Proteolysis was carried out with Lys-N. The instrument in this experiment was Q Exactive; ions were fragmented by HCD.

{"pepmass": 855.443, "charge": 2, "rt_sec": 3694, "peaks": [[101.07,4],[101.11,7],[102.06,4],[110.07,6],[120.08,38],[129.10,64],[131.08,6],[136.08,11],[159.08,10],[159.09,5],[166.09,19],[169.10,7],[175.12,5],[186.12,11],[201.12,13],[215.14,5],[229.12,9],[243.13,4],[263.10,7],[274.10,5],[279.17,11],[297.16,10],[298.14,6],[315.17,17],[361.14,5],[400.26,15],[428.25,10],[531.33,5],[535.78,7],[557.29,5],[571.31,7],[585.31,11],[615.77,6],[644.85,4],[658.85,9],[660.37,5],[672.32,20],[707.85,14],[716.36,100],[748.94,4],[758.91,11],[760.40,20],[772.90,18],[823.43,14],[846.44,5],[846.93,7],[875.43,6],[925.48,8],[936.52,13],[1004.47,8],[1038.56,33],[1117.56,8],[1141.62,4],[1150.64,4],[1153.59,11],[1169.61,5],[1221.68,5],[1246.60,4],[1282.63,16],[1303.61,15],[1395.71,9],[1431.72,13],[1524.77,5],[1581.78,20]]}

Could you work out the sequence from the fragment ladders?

Neutral mass 1708.871 Da (precursor m/z 855.443, 2+).

y-ion ladder, read starting at the C-terminus, from H2O plus a proton (19.018):
y1 166.09: +147.07 = F
y2 279.17: +113.08 = L/I
y 925.48: +646.31 = a gap of unknown composition
y 1038.56: +113.08 = L/I
y 1153.59: +115.03 = D
y 1282.63: +129.04 = E
y 1395.71: +113.08 = L/I
y 1524.77: +129.06 = E
y 1581.78: +57.01 = G
Last y ion to MH+: 128.10 = K

Stepping through the b ions from the N-terminus, beginning from a proton (1.007):
b2 186.12: +185.11 = a gap, perhaps G + K
b3 315.17: +129.05 = E
b4 428.25: +113.08 = L/I
b5 557.29: +129.04 = E
b6 672.32: +115.03 = D
b 1169.61: +497.29 = a gap of unknown composition
b 1431.72: +262.11 = a gap, perhaps D + F
The last b ion falls 260.15 short of MH+ minus water, which corresponds to a gap, perhaps F + L/I

Between the cleavages of b 1169.61 and y 925.48, by the precursor mass: 384.20 = a gap of unknown composition

Partial sequence: KGELEDL<gap 384.20><gap 262.11>LF. L = Leu or Ile.

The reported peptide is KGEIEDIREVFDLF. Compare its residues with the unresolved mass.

The gap of 384.20 is REV, calculated 384.212.
The gap of 262.11 is FD, calculated 262.095.
The whole peptide comes to 1708.867 Da, against 1708.871 measured.

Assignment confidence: 0.99
Explained peaks: 101.11: a(1) | 102.06: immonium E | 120.08: immonium F | 166.09: y(1) | 169.10: b(2)-NH3 | 186.12: b(2) | 201.12: int. DI-CO | 215.14: int. EI-CO | 229.12: int. DI | 243.13: int. EI | 263.10: int. FD | 279.17: y(2) | 297.16: b(3)-H2O | 298.14: b(3)-NH3 | 315.17: b(3) | 400.26: a(4) | 428.25: b(4) | 535.78: b(9)++ | 557.29: b(5) | 585.31: b(10)++ | 658.85: b(11)++ | 672.32: b(6) | 707.85: b(12)-NH3++ | 716.36: b(12)++ | 772.90: b(13)++ | 846.44: p-H2O++ | 846.93: p-NH3++ | 925.48: y(7) | 1038.56: y(8) | 1141.62: a(10) | 1153.59: y(9) | 1169.61: b(10) | 1282.63: y(10) | 1395.71: y(11) | 1431.72: b(12) | 1524.77: y(12) | 1581.78: y(13)